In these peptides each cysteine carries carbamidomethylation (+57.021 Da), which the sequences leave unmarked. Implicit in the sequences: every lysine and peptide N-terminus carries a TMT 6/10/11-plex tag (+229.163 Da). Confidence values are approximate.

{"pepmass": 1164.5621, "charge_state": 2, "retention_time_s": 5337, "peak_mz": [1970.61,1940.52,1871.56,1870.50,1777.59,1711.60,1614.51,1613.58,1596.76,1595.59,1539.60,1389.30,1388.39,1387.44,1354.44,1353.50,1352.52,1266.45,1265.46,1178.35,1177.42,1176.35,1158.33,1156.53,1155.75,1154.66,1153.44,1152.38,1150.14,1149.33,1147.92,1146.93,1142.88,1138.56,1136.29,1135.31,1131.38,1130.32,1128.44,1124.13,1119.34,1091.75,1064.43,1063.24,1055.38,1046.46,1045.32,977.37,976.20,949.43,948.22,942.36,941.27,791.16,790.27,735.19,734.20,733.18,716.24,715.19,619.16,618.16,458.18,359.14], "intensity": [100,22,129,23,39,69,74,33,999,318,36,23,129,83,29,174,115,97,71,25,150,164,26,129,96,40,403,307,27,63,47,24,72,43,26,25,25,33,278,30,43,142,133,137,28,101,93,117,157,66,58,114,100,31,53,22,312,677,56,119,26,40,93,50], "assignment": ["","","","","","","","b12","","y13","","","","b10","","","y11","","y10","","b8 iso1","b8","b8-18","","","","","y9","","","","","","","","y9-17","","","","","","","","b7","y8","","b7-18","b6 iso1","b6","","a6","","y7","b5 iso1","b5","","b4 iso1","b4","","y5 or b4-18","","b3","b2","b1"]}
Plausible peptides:
* EVCDGWSLPNPEYYTLR 99%
PTMs: only the fixed ones
Theoretical neutral mass: 2327.1095 Da
Mass error: +0.1 ppm
Cleavages seen: 11 of 16
Protein: Engulfment and cell motility protein 2 (Elmo2, Q8BHL5)
Position in protein: 36-52

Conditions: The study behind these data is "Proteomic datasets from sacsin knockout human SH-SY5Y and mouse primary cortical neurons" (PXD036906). The material is from Mus musculus. Enzyme: trypsin. For these spectra the fragmentation method was CID. Fragment tolerance: 0.5 m/z.